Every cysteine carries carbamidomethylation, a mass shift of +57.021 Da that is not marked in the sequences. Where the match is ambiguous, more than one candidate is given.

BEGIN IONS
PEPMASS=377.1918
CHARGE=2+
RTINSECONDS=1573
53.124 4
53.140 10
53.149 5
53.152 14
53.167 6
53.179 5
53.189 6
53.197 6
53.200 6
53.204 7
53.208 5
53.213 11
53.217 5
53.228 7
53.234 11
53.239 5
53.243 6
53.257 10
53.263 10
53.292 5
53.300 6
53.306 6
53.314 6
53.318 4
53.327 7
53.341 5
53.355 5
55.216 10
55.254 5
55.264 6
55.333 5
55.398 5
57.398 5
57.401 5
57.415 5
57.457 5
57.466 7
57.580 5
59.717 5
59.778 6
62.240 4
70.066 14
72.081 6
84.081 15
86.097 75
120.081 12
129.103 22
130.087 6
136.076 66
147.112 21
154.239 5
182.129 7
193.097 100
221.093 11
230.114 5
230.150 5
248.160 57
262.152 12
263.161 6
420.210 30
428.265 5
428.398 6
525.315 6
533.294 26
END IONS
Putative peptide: GYIGDTK, very likely
PTMs: none; Monoisotopic mass: 752.3705 Da; Precursor mass error: -1.9 ppm; Share of listed intensity explained: 56%; Cleavages seen: 4 of 6; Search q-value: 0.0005; Protein match: Luciferin 4-monooxygenase (Dmel\CG6178, Q9VCC6); Precursor neutral mass: 752.369 Da; Residues the ladder does not order: G1-Y2, G4-D5
Fragment assignments:
| m/z | ion |
|---|---|
| 147.112 | y(1) |
| 248.160 | y(2) |
| 420.210 | y(4) |
| 533.294 | y(5) |
| 221.093 | b(2) |
| 129.103 | y(1)-H2O |
| 130.087 | y(1)-NH3 |
| 230.150 | y(2)-H2O |
| 193.097 | a(2) |
| 84.081 | immonium K-NH3 |
| 86.097 | immonium L/I |
| 136.076 | immonium Y |

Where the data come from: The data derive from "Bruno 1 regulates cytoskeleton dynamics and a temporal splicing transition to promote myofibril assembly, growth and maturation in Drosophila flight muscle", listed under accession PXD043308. The sample was obtained from Drosophila melanogaster. Conditions of this sample: material: flight muscle. The peptides come from proteins digested with trypsin. The peptide ions were fragmented by HCD; the mass spectrometer was Q Exactive HF.